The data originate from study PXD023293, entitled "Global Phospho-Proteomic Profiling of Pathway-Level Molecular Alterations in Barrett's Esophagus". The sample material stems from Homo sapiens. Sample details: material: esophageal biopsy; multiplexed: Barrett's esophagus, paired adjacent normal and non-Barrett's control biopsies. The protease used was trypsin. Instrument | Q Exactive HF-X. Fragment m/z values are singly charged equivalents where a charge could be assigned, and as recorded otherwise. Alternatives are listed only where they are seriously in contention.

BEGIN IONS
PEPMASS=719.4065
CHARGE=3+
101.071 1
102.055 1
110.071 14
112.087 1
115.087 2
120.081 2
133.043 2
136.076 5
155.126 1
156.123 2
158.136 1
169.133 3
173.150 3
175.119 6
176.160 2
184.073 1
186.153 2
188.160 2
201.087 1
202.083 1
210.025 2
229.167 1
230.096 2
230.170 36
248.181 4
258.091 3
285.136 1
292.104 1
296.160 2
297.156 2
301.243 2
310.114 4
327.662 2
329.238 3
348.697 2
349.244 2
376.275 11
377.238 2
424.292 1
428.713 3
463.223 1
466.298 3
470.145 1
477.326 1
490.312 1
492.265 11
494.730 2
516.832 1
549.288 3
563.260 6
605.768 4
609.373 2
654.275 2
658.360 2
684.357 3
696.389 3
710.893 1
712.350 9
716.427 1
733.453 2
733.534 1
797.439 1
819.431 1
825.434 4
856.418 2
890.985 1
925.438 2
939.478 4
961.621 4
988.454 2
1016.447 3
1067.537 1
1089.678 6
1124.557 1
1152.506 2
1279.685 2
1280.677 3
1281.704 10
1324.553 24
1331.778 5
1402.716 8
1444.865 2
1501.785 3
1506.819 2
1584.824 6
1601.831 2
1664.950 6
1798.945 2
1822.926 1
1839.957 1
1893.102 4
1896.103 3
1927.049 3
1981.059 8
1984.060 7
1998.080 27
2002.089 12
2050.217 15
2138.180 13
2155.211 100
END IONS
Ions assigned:
- Q immonium, 101.071
- F immonium, 120.081
- Y immonium, 136.076
- intact tag, 230.170
- a1, 349.244
- y1, 376.275
- b1, 377.238
- y3(2+), 424.292
- b2, 492.265
- y5(2+), 516.832
- b3, 549.288
- y7(2+), 609.373
- a4, 684.357
- b4, 712.350
- y2, 733.534
- a5, 797.439
- b5, 825.434
- b6, 939.478
- y4, 961.621
- b7, 1067.537
- y6, 1089.678
- b8, 1124.557
- y8, 1331.778
- y9, 1444.865
- y11, 1664.950
Candidate: [TMT6plex]-FDGYLNQGANNK[TMT6plex]K[TMT6plex] (confident)
Elemental formula: C88[13C]12H157N22[15N]3O27
Cleavages seen: 12 of 12
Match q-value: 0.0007
Protein's organism: Homo sapiens
Measured neutral mass: 2155.198 Da
Order not shown by the fragments: none